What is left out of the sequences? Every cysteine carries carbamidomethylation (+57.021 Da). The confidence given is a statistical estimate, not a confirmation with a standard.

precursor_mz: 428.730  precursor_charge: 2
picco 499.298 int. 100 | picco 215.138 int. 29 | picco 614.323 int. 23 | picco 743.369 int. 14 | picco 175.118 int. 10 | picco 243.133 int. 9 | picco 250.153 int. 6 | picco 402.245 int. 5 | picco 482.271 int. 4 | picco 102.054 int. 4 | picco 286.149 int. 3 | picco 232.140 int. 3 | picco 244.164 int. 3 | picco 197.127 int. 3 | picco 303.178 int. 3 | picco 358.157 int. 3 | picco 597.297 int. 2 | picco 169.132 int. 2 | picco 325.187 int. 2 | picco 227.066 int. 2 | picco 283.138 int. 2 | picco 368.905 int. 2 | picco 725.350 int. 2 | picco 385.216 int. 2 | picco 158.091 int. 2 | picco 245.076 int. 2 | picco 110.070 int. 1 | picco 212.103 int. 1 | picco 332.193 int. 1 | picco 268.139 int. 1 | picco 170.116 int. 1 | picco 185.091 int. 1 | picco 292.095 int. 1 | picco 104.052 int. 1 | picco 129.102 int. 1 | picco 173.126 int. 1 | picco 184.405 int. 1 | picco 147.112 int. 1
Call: LEDPVQR
Certainty: 0.99
Modifications: none
Calculated mass: 855.4450 Da
Cleavages seen: 6 of 6
Observed mass: 855.445 Da
Order taken from the database: none
Fragment annotation: immonium E 102.054; y1-NH3 158.091; int(PV-CO) 169.132; y1 175.118; int(PV) 197.127; a2 215.138; int(ED-H2O) 227.066; b2 243.133; int(ED) 245.076; y4++ 250.153; y2-NH3 286.149; y2 303.178; int(PVQ) 325.187; b3 358.157; y3-NH3 385.216; y3 402.245; y4-NH3 482.271; y4 499.298; y5-NH3 597.297; y5 614.323; y6-H2O 725.350; y6 743.369

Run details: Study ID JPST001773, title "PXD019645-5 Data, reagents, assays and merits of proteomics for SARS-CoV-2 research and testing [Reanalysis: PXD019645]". Proteins were digested with trypsin. The peptides were measured on Orbitrap Fusion Lumos.